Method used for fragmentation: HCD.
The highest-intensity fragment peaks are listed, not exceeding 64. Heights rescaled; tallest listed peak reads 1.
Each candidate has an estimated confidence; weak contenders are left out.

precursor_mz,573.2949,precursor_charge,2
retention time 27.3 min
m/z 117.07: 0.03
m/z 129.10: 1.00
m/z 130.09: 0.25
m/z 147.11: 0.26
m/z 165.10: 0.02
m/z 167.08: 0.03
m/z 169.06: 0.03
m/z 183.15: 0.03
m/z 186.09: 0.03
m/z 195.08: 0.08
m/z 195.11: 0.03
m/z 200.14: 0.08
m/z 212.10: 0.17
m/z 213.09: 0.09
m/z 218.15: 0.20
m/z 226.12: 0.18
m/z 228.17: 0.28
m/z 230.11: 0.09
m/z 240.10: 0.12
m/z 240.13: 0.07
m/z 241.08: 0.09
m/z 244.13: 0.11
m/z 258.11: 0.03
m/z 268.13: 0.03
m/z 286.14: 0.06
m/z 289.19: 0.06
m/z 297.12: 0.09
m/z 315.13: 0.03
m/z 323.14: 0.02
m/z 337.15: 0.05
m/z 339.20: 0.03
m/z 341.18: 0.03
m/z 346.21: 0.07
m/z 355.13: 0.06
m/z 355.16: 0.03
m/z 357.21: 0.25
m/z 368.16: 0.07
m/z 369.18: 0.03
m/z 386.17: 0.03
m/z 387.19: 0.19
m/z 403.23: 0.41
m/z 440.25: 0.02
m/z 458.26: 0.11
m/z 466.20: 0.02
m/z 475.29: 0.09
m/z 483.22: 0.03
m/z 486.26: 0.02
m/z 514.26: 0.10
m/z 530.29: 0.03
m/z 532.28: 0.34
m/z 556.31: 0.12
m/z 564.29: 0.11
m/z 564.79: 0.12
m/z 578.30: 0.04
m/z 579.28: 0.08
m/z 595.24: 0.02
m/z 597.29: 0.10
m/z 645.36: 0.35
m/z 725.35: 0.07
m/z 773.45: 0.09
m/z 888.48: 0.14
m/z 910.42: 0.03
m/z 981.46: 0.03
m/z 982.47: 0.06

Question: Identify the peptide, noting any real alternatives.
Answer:
* QEDKLEGGAAK (99%)

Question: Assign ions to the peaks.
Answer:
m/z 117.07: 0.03 n/a
m/z 129.10: 1.00 y1-H2O
m/z 130.09: 0.25 y1-NH3
m/z 147.11: 0.26 y1
m/z 165.10: 0.02 n/a
m/z 167.08: 0.03 n/a
m/z 169.06: 0.03 n/a
m/z 183.15: 0.03 n/a
m/z 186.09: 0.03 internal GGA
m/z 195.08: 0.08 n/a
m/z 195.11: 0.03 n/a
m/z 200.14: 0.08 y2-H2O
m/z 212.10: 0.17 n/a
m/z 213.09: 0.09 n/a
m/z 218.15: 0.20 y2
m/z 226.12: 0.18 n/a
m/z 228.17: 0.28 n/a
m/z 230.11: 0.09 a2
m/z 240.10: 0.12 b2-H2O
m/z 240.13: 0.07 n/a
m/z 241.08: 0.09 b2-NH3
m/z 244.13: 0.11 internal DK
m/z 258.11: 0.03 b2
m/z 268.13: 0.03 n/a
m/z 286.14: 0.06 n/a
m/z 289.19: 0.06 y3
m/z 297.12: 0.09 n/a
m/z 315.13: 0.03 internal EGGA
m/z 323.14: 0.02 n/a
m/z 337.15: 0.05 n/a
m/z 339.20: 0.03 n/a
m/z 341.18: 0.03 n/a
m/z 346.21: 0.07 y4
m/z 355.13: 0.06 b3-H2O
m/z 355.16: 0.03 n/a
m/z 357.21: 0.25 internal DKL
m/z 368.16: 0.07 n/a
m/z 369.18: 0.03 n/a
m/z 386.17: 0.03 n/a
m/z 387.19: 0.19 n/a
m/z 403.23: 0.41 y5
m/z 440.25: 0.02 n/a
m/z 458.26: 0.11 n/a
m/z 466.20: 0.02 n/a
m/z 475.29: 0.09 n/a
m/z 483.22: 0.03 b4-H2O
m/z 486.26: 0.02 internal EDKL
m/z 514.26: 0.10 y6-H2O
m/z 530.29: 0.03 n/a
m/z 532.28: 0.34 y6
m/z 556.31: 0.12 n/a
m/z 564.29: 0.11 precursor-H2O^2
m/z 564.79: 0.12 precursor-H2O^2 isotope
m/z 578.30: 0.04 n/a
m/z 579.28: 0.08 n/a
m/z 595.24: 0.02 n/a
m/z 597.29: 0.10 b5-NH3
m/z 645.36: 0.35 y7
m/z 725.35: 0.07 b6-H2O
m/z 773.45: 0.09 y8
m/z 888.48: 0.14 y9
m/z 910.42: 0.03 b9-H2O
m/z 981.46: 0.03 b10-H2O
m/z 982.47: 0.06 n/a

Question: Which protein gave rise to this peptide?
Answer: Band 4.1-like protein 2 (EPB41L2, O43491), residues 181 to 191.

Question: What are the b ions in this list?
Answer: b2.

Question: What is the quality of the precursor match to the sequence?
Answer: Error in ppm: +2.5 (calculated m/z 573.2935).